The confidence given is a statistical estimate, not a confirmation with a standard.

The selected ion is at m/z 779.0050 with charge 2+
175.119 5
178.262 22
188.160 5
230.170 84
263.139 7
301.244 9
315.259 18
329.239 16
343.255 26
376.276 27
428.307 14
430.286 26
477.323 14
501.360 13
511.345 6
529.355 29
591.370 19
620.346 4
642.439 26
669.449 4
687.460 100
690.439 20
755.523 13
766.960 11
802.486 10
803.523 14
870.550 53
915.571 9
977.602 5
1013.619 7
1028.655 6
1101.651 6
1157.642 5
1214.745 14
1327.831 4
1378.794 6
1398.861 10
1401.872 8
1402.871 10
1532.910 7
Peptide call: [TMT6plex]-LSVILDPLTK[TMT6plex]
How sure: almost certain
Calculated monoisotopic mass: 1555.9955 Da
Mass error: -0.0 ppm
Bond coverage: 8 of 9
Order not fixed by the main ion series: P7-L8
Ions assigned: 376.276 [y_1], 477.323 [y_2], 687.460 [y_4], 802.486 [y_5], 915.571 [y_6], 1028.655 [y_7], 1214.745 [y_9], 343.255 [b_1], 430.286 [b_2], 529.355 [b_3], 642.439 [b_4], 755.523 [b_5], 870.550 [b_6], 669.449 [y_4-18], 511.345 [b_3-18], 315.259 [a_1], 501.360 [a_3], 230.170 [whole tag]
Likely co-fragmented peptide: [TMT6plex]-VVYVLPMLTIK[TMT6plex]EDK[TMT6plex] (3+), giving 428.307 [b_2], 591.370 [b_3], 620.346 [y_3], 690.439 [b_4], 803.523 [b_5], 977.602 [y_4], 1532.910 [y_9]

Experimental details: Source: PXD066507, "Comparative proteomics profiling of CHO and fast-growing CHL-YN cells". The sample was obtained from Cricetulus griseus. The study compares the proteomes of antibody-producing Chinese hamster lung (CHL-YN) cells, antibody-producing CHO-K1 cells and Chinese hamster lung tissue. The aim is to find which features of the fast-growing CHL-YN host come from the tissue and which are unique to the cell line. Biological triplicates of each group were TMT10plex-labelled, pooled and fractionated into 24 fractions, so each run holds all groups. Experimental condition: tmt channels: CHO-K1-IgG cells, CHL-YN-IgG cells, lung tissue (triplicates); fraction: 23. The protease here was trypsin. For these measurements the instrument was Orbitrap Fusion Lumos and fragmentation was done by HCD.